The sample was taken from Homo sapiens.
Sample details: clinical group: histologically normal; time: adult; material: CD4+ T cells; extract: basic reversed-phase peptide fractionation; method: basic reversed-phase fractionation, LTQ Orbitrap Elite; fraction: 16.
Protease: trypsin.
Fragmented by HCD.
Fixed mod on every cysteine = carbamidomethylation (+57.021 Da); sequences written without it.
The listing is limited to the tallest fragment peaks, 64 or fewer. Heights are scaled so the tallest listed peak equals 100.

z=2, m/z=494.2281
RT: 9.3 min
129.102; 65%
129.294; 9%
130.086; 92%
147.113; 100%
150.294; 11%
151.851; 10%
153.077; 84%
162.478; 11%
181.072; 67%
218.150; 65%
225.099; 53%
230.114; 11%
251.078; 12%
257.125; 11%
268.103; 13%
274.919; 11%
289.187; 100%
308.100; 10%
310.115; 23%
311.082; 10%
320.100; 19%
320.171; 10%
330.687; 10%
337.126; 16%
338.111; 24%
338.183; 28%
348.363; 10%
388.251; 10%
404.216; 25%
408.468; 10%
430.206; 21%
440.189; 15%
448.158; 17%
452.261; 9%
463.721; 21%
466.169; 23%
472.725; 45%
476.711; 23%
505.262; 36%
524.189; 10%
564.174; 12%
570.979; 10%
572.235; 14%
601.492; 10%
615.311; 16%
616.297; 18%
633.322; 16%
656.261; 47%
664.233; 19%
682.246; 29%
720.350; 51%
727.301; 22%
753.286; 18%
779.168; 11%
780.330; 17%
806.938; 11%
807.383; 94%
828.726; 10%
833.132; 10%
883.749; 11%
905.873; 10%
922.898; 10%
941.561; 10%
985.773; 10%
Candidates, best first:
  (carb)-HSSQTDAAK [99%]
Formula: C38H62N14O17 | Calculated monoisotopic mass: 986.4417 Da | Precursor mass error: -0.1 ppm | Intensity explained: 57% | From protein: Hematopoietic lineage cell-specific protein (HCLS1, P14317) | Residues: 110-118 | Organism: Homo sapiens | Measured neutral mass: 986.442 Da
Labelled peaks: 129.10 [y1-H2O] | 130.09 [y1-NH3] | 147.11 [y1] | 153.08 [a1] | 181.07 [b1] | 218.15 [y2] | 230.11 [int(QT)] | 268.10 [b2] | 289.19 [y3] | 337.13 [b3-H2O] | 404.22 [y4] | 466.17 [b4-NH3] | 505.26 [y5] | 615.31 [y6-H2O] | 616.30 [y6-NH3] | 633.32 [y6] | 682.25 [b6-NH3] | 720.35 [y7] | 753.29 [b7-NH3] | 807.38 [y8]